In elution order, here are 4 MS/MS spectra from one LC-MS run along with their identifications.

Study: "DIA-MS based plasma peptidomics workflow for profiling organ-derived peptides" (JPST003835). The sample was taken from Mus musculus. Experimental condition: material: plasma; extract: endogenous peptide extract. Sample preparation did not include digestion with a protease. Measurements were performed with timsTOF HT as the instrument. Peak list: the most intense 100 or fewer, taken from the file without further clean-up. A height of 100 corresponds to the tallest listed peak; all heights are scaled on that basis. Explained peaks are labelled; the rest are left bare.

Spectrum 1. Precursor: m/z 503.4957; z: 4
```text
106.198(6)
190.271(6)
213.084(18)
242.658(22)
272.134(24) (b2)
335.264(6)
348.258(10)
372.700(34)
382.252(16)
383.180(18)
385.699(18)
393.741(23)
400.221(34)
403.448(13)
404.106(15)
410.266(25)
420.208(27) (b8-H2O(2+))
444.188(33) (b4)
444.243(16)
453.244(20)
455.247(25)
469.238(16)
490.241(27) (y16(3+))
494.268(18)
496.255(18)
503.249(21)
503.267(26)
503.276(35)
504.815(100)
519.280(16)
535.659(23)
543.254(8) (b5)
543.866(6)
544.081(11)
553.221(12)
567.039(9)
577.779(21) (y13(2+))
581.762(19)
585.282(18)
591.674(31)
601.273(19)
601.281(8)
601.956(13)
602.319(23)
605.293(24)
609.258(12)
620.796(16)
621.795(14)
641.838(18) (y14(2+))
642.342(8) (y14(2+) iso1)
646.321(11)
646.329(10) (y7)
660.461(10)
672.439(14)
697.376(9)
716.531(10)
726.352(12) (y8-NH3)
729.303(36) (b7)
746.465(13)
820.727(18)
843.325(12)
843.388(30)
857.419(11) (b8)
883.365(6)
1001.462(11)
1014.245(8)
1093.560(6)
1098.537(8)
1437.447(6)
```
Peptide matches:
1) DRGDVGEKGPEGAPGKDGGRG - very likely, 90%
Molecular formula: C80H131N29O32; Theoretical neutral mass: 2009.9515 Da; Order not fixed by the main ion series: D1-R2, G3-D4, G6-E7, G9-P14, G15-G21

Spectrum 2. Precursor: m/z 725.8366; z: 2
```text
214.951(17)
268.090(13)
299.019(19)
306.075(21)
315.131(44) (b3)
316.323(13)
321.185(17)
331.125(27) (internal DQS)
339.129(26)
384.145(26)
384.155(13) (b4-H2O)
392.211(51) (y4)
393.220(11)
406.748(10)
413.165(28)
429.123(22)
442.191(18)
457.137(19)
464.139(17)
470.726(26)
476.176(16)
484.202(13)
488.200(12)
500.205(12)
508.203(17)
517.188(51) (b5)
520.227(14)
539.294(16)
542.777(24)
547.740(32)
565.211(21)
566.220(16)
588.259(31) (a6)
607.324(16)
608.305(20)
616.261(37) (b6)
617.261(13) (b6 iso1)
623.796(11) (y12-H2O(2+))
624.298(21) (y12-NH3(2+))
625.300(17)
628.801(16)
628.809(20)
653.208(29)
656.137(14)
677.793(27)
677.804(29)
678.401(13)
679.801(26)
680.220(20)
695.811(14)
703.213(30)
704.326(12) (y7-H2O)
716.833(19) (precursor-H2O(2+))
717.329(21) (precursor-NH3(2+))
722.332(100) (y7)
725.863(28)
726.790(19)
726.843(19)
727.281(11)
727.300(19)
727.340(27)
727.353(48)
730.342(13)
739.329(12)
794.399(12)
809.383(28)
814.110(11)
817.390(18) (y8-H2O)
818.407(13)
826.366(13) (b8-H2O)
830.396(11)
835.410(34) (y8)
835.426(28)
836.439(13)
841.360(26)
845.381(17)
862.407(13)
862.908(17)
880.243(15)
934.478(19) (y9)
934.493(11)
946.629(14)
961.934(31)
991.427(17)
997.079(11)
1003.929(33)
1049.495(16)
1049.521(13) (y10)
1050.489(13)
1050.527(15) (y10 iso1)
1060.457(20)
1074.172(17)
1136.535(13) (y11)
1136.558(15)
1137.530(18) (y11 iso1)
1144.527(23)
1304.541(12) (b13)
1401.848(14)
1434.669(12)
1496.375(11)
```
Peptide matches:
1) ADQSDVIDSQASSK - near certain, 99%
Molecular formula: C57H95N17O27; Theoretical neutral mass: 1449.6583 Da; Order not fixed by the main ion series: A1-Q3, D8-Q10, A11-S13

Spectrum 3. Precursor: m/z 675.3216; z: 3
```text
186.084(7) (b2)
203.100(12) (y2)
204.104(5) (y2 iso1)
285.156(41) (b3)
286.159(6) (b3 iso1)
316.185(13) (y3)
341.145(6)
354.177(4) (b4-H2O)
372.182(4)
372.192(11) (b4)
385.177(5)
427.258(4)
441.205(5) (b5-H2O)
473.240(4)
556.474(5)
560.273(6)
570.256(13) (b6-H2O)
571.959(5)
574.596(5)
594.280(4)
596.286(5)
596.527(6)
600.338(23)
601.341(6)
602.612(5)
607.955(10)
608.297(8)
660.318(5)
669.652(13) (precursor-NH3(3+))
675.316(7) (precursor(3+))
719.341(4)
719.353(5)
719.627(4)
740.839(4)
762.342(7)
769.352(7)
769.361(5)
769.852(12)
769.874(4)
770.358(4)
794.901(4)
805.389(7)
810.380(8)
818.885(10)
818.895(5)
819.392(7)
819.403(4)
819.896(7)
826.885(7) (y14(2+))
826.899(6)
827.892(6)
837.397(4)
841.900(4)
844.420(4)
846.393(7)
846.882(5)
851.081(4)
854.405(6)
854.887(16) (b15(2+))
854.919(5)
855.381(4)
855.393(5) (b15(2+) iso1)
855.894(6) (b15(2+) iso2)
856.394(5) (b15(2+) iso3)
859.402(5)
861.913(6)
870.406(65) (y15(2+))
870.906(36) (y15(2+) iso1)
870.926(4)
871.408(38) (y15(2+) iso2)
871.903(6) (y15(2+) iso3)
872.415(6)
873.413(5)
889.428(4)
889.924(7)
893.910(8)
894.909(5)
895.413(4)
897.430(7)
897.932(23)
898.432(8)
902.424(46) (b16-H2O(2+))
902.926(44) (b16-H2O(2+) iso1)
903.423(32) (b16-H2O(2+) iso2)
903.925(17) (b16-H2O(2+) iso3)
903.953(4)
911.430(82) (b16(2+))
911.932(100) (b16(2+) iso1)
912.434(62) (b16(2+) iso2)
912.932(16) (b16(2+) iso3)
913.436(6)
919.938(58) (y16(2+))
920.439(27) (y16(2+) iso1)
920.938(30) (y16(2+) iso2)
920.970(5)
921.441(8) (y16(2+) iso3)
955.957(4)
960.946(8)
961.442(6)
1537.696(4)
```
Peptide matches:
1) NAVSSEEKDDFKQETLPS - very likely, 90%
Molecular formula: C85H134N22O35; Theoretical neutral mass: 2022.9382 Da; Order not fixed by the main ion series: N1-A2, S5-T15, P17-S18

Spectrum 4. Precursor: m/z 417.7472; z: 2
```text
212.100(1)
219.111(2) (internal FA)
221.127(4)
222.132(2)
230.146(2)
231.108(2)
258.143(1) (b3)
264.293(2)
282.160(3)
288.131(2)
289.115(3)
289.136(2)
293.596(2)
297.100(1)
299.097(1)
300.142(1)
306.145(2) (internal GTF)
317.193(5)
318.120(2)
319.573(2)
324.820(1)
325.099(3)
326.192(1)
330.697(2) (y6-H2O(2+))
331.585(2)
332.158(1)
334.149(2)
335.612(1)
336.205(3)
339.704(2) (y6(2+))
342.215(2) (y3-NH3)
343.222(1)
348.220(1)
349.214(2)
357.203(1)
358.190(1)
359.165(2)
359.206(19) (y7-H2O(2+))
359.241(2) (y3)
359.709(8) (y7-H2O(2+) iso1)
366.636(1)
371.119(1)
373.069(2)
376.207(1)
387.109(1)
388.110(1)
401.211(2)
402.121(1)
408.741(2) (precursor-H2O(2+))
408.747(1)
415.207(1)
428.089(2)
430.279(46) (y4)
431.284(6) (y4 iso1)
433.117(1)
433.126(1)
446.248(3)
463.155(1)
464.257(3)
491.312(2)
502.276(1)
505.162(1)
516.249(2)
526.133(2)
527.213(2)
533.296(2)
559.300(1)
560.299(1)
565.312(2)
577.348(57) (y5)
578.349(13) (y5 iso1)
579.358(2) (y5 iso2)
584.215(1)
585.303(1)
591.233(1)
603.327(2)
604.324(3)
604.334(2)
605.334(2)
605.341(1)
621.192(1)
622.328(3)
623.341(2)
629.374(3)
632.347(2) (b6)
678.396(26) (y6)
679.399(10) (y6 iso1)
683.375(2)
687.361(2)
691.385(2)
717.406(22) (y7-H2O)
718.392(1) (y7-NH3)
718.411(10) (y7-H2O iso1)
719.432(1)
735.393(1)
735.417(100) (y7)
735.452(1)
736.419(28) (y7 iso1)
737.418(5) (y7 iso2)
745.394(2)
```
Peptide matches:
1) VGTFARAL - near certain, 99%
Molecular formula: C38H63N11O10; Theoretical neutral mass: 833.4759 Da; Order not fixed by the main ion series: A7-L8